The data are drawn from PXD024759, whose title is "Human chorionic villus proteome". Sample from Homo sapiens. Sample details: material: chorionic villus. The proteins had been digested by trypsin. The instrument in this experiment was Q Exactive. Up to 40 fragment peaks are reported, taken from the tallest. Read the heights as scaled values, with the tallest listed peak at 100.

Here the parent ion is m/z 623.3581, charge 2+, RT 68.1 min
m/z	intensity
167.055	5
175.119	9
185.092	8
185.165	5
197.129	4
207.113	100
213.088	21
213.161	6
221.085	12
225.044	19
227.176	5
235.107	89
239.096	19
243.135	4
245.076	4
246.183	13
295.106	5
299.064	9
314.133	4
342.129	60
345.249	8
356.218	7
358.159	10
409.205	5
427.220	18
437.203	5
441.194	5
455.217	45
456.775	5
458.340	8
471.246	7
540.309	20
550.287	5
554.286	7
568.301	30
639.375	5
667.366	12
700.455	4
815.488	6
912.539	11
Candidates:
1. YAVPDEILVVK	confident
Mods: none; Molecular formula: C59H96N12O17; Theoretical neutral mass: 1244.7016 Da; Precursor error: +0.0 ppm; Matched intensity: 66%; Protein: Acetyl-coenzyme A synthetase 2-like, mitochondrial (ACSS1, Q9NUB1); Residues: 623-633; Species: Homo sapiens; Order not shown by the fragments: Y1-A2, E6-I7, V10-K11
Annotated peaks:
167.055	5	?
175.119	9	?
185.092	8	?
185.165	5	?
197.129	4	?
207.113	100	a2
213.088	21	?
213.161	6	?
221.085	12	?
225.044	19	?
227.176	5	?
235.107	89	b2
239.096	19	?
243.135	4	?
245.076	4	?
246.183	13	y2
295.106	5	?
299.064	9	?
314.133	4	?
342.129	60	PDE internal
345.249	8	y3
356.218	7	EIL internal
358.159	10	DEI internal
409.205	5	?
427.220	18	?
437.203	5	?
441.194	5	?
455.217	45	PDEI internal
456.775	5	y8^2+
458.340	8	y4
471.246	7	DEIL internal
540.309	20	?
550.287	5	?
554.286	7	?
568.301	30	PDEIL internal
639.375	5	?
667.366	12	PDEILV internal
700.455	4	y6
815.488	6	y7
912.539	11	y8